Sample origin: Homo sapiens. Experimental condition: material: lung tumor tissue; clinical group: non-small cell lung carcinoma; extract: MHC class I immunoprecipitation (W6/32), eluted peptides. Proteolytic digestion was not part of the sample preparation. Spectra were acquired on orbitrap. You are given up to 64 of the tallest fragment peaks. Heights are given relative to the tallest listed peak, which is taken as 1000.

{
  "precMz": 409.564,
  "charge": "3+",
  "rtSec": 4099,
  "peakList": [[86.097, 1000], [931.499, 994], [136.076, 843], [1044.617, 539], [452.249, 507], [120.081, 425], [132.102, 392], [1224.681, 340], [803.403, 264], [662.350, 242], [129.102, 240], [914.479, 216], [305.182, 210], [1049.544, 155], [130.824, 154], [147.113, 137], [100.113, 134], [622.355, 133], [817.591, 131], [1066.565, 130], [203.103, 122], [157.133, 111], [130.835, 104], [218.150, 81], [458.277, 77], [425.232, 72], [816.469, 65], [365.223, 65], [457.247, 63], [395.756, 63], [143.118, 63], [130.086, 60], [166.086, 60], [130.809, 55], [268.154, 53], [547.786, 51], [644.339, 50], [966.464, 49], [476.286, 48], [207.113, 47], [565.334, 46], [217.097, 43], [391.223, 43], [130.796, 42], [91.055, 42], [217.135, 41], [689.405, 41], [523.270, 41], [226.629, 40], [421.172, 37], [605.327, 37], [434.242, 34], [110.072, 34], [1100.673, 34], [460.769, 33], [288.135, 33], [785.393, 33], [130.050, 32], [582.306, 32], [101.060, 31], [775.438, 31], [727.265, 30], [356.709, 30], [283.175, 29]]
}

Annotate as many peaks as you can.
- 147.113: y1 +K
- 218.150: y2 +A
- 305.182: y3 +S
- 452.249: y4 +F
- 226.629: y4(2+)
- 565.334: y5 +L
- 622.355: y6 +G
- 476.286: b4
- 605.327: b5 +E
- 662.350: b6 +G
- 775.438: b7 +L
- 129.102: y1-18
- 130.086: y1-17
- 434.242: y4-18
- 458.277: b4-18
- 644.339: b6-18
- 421.172: internal FSEG
- 86.097: imm(L/I)
- 120.081: imm(F)

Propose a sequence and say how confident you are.
KLFSEGLFSAK
Probability: 99%
Other contenders: none found

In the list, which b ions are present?
b4, b5, b6 and b7.

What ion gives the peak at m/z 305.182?
The annotation at m/z 305.182 is y3, which stands for the last 3 residues (SAK), charge 1+.